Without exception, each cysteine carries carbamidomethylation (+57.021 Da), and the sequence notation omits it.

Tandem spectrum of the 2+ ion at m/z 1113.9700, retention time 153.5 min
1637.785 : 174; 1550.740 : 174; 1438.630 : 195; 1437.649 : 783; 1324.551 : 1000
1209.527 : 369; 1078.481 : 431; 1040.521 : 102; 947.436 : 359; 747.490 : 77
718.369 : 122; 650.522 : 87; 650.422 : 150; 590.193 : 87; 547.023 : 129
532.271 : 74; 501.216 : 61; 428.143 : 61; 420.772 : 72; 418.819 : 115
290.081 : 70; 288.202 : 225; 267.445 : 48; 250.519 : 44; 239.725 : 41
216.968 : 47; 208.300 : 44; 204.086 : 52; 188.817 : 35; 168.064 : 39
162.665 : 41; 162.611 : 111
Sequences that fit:
1) NDCEASLIDMMNDSVEDLR [99%]
Chemical formula: C87H143N25O37S3
Monoisotopic mass: 2225.9239 Da
Precursor error: +0.7 ppm
Intensity explained: 68%
Measured neutral mass: 2225.925 Da
Peak labels: y(2) 288.202; int CE 290.081; y(4) 532.271; b(5) 590.193; y(6) 718.369; y(8) 947.436; y(9) 1078.481; y(10) 1209.527; y(11) 1324.551; y(12) 1437.649; y(13) 1550.740

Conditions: organism=Carassius carassius. The sample: material: brain; extract: phosphopeptides (TiO2 enrichment). Digestion protease: trypsin. The mass spectrometer was Q Exactive.